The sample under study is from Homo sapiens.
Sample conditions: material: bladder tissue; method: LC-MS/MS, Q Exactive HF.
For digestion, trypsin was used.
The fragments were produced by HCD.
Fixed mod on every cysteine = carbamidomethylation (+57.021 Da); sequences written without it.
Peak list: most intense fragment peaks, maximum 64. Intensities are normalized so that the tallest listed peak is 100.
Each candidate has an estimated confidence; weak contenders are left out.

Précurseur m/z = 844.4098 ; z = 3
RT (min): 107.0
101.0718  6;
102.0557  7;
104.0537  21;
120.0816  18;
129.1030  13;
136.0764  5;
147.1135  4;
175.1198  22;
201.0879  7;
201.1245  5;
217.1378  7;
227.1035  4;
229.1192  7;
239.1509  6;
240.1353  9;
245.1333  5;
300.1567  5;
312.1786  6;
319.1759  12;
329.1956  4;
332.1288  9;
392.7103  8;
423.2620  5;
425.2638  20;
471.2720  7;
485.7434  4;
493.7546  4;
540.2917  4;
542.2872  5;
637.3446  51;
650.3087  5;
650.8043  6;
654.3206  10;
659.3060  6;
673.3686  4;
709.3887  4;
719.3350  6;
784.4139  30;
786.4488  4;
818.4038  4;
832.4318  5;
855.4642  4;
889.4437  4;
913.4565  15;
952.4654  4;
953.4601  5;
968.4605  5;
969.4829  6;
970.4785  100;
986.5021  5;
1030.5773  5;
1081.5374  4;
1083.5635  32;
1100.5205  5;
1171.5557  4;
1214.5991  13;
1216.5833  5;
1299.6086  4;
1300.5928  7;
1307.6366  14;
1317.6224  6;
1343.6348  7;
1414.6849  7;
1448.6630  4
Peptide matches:
  QKDLLEQMMAEMIGEFPDLHR | confident, 99%
Modified residues: none
Chemical formula: C109H175N29O34S3
Error: +2.3 ppm
Backbone bonds with an ion: 13 of 20
From protein: TraB domain-containing protein (TRABD, Q9H4I3)
Position in protein: 233-253
Organism: Homo sapiens
Annotation:
- y1 +R, 175.12
- y2 +H, 312.18
- y3 +L, 425.26
- y4 +D, 540.29
- y5 +P, 637.34
- y5²⁺, 319.18
- y6 +F, 784.41
- y6²⁺, 392.71
- y7 +E, 913.46
- y8 +G, 970.48
- y8²⁺, 485.74
- y9 +I, 1083.56
- y9²⁺, 542.29
- y10 +M, 1214.60
- y12 +AE, 1414.68
- b7, 855.46
- b8 +M, 986.50
- b8²⁺, 493.75
- b11 +MAE, 1317.62
- b12 +M, 1448.66
- y8-H2O, 952.47
- y8-NH3, 953.46
- b2-H2O, 239.15
- b2-NH3, 240.14
- b6-H2O, 709.39
- b8-NH3, 969.48
- b9-NH3, 1100.52
- b10-NH3, 1171.56
- b11-H2O, 1299.61
- b11-NH3, 1300.59
- b11-H2O²⁺, 650.31
- b11-NH3²⁺, 650.80
- a1, 101.07
- int AE, 201.09
- int DL-CO, 201.12
- int MI-CO, 217.14
- int DL, 229.12
- int MI, 245.13
- int IGE, 300.16
- int MAE, 332.13
- imm E, 102.06
- imm M, 104.05
- imm F, 120.08